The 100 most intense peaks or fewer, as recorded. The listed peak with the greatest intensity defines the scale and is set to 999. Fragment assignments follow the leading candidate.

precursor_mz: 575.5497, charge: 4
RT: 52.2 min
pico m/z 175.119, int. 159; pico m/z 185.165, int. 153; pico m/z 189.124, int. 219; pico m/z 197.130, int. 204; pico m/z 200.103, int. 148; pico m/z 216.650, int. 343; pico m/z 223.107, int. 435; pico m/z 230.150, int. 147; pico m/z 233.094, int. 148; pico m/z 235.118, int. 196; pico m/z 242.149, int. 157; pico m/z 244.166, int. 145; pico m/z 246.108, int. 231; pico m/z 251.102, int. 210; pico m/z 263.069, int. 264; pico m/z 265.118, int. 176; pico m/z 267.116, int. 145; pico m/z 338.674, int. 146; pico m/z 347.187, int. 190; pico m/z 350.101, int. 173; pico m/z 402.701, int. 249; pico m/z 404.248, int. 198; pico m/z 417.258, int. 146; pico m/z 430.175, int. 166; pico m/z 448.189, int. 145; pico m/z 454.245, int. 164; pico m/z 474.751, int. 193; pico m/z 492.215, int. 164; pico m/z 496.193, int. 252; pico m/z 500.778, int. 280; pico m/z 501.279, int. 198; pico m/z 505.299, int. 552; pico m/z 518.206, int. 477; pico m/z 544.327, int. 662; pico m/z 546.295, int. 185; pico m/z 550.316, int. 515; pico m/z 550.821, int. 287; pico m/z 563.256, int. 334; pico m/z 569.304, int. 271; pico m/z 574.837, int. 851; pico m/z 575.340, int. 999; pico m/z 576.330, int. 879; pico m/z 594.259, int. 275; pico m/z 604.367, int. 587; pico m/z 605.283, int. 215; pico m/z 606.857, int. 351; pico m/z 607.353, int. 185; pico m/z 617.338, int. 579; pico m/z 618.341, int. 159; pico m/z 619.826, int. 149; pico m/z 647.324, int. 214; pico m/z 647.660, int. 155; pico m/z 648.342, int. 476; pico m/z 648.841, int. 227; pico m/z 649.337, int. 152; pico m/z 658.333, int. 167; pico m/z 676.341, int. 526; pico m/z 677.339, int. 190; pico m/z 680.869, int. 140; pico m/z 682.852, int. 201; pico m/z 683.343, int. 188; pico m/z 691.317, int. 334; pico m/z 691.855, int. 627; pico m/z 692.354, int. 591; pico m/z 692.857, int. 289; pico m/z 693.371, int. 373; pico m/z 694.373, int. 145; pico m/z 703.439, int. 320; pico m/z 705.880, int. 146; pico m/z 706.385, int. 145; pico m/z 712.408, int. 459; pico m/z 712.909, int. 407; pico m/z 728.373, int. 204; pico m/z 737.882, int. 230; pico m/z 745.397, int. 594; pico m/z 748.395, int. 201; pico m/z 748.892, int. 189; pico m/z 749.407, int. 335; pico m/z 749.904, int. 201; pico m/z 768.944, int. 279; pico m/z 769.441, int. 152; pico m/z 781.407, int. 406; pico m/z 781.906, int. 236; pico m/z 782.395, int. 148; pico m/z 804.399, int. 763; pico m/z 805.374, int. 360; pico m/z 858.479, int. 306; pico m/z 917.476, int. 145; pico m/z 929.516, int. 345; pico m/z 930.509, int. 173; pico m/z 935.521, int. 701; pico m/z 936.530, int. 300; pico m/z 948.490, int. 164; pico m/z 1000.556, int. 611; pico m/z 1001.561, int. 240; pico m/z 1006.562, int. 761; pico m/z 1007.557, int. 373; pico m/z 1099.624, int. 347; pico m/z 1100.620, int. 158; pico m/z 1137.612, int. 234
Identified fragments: 404.248 [y3 +KEK] | 505.299 [y4 +T] | 604.367 [y5 +V] | 703.439 [y6 +V] | 935.521 [y8 +MT] | 1006.562 [y9 +A] | 1137.612 [y10 +M] | 569.304 [y10²⁺] | 619.826 [y11²⁺ +T] | 648.342 [y12²⁺ +G] | 691.855 [y13²⁺ +S] | 748.395 [y14²⁺ +L] | 676.341 [b7] | 338.674 [b7²⁺] | 804.399 [b8 +Q] | 402.701 [b8²⁺] | 917.476 [b9 +L] | 647.324 [b13²⁺] | 948.490 [b19²⁺] | 682.852 [y13-H2O²⁺] | 683.343 [y13-NH3²⁺] | 658.333 [b7-H2O] | 246.108 [internal-SGT] | 563.256 [internal-PHAGEA] | 648.841 [y12²⁺ iso1] | 649.337 [y12²⁺ iso2] | 677.339 [b7 iso1] | 692.354 [y13²⁺ iso1] | 692.857 [y13²⁺ iso2] | 748.892 [y14²⁺ iso1] | 936.530 [y8 iso1] | 1007.557 [y9 iso1]
Plausible peptides: {"LPHAGEAQLSGTMAMTVVTKEK": 0.99}
Theoretical neutral mass: 2298.1712 Da
Mass error: -0.6 ppm
Explained intensity: 35%
Bonds covered: 12 of 21
Stretches of unproven order: L1-A7, M15-T16, K20-K22
Probably mixed in: YSDM(ox)IVAAIQAEKNR (3+), giving 175.119 [y1] | 251.102 [b2] | 417.258 [y3] | 617.338 [y5] | 745.397 [y6] | 858.479 [y7] | 929.516 [y8] | 1000.556 [y9] | 1099.624 [y10]

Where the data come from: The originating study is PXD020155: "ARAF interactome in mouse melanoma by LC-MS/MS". Source species: Mus musculus. Digestion enzyme: trypsin. MS2 spectra: HCD, acquired on Q Exactive HF-X.